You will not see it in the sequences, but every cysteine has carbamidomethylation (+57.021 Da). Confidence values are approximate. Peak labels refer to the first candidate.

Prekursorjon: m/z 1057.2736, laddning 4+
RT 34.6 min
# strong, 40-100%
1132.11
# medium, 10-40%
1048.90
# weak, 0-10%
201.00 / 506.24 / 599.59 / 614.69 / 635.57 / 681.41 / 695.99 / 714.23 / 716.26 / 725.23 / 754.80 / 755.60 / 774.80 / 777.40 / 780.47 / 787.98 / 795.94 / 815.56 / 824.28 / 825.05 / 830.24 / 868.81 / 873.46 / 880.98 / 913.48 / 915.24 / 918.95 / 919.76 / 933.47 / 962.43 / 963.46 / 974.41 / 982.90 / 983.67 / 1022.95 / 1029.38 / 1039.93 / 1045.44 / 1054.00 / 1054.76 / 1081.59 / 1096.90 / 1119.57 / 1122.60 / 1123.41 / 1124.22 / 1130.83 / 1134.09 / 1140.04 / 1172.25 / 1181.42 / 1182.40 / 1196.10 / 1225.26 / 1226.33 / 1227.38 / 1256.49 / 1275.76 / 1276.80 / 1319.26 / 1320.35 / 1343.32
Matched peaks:
m/z 777.40: y7
m/z 962.43: y9 +GK
m/z 918.95: y17(2+)
m/z 983.67: y18(2+) +Q(+0.98)
m/z 1132.11: y21(2+) +PSL
m/z 1181.42: y22(2+) +V
m/z 1225.26: y23(2+) +S
m/z 1275.76: y24(2+) +T
m/z 1319.26: y25(2+) +S
m/z 1276.80: y35(3+)
m/z 754.80: b21(3+) or y21(3+)
Sequence: TVPTPPLKCYVGLYSTSVPSLQ(+0.98)TGAEQLCDGKCASVNAR [very low, 30%] or TVPTPPLKCYVGLYSTSVPSLQTGAEQ(+0.98)LCDGKCASVNAR [very low, 25%] or TVPTPPLKCYVGLYSTSVPSLQTGAEQLCDGKCASVNAR selected as M+1 [very low, 15%] or TVPTPPLKCYVGLYSTSVPSLQTGAEQLCDGKCASVN(+0.98)AR [very low, 10%]
Source protein: ET module (gfi-1, Q94246) | Taxon: Caenorhabditis elegans | Measured neutral mass: 4225.065 Da

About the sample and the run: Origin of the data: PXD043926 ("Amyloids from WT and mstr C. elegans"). The sample analysed here came from Caenorhabditis elegans. The sample: strain: N2; genotype: wild type; material: whole worms; time: young adult; extract: amyloid enrichment (water-recovered, NaCl-precipitated insoluble fraction). The digestion used trypsin. MS/MS on Orbitrap Fusion Lumos, fragmentation by HCD. Fragment masses are of low resolution, good to about 0.5 m/z.